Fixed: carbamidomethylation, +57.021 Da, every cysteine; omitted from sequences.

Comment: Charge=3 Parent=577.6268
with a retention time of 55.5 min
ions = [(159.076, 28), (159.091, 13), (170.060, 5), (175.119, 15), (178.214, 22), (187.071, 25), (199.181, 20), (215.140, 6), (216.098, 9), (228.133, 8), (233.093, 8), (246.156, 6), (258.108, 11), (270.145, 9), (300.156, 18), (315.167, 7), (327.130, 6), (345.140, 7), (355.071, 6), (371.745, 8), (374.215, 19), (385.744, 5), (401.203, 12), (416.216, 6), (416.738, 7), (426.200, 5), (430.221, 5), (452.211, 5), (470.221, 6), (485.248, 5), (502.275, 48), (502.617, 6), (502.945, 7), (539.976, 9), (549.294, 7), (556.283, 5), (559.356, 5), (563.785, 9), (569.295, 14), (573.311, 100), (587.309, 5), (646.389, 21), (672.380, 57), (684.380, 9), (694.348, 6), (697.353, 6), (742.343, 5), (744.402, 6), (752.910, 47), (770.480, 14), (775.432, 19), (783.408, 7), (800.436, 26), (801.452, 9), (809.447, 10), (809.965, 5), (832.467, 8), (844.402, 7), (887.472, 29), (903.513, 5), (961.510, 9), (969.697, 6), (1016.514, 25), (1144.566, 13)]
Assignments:
* 573.311 = y5+
* 672.380 = y6+
* 502.275 = y4+
* 887.472 = y8+
* 159.076 = a2+
* 800.436 = y7+
* 1016.514 = y9+
* 187.071 = b2+
* 374.215 = y3+
* 300.156 = b3+
* 175.119 = y1+
* 569.295 = b6-H2O+
* 1144.566 = y10+
* 401.203 = b4+
* 258.108 = internal-QE
* 563.785 = y10-H2O++
* 216.098 = internal-SQ
* 228.133 = internal-VQ
* 844.402 = b8+
* 783.408 = y7-NH3+
* 345.140 = internal-QES
* 315.167 = internal-SVQ
* 327.130 = internal-QES-H2O
* 697.353 = b7-H2O+
* 246.156 = y2+
* 215.140 = internal-LT
* 470.221 = b5-H2O+
* 416.216 = internal-TSVQ
* 556.283 = y5-NH3+
* 485.248 = y4-NH3+
* 587.309 = b6+
Candidates, best first:
- DALTSVQESQVAQQAR: very high, 99%
Mods: none
Formula: C70H119N23O28
Calculated mass: 1729.8595 Da
Mass error: -0.5 ppm
Share of listed intensity explained: 62%
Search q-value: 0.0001
Probable second peptide in the scan: IIHRIHWESASLLR, 3+, precursor 577.66. Ions: y5+ 559.356, y6+ 646.389, b6+ 770.480, y7+ 775.432, y8+ 961.510

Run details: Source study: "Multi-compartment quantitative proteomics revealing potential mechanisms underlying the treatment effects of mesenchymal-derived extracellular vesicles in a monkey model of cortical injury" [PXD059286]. This one is from Macaca mulatta. Experimental condition: material: depleted plasma; health: cortical injury of primary motor cortex; time: 14 days after injury (before second infusion). Protein cleavage by trypsin. How were the spectra acquired? On Orbitrap Fusion Lumos, using HCD.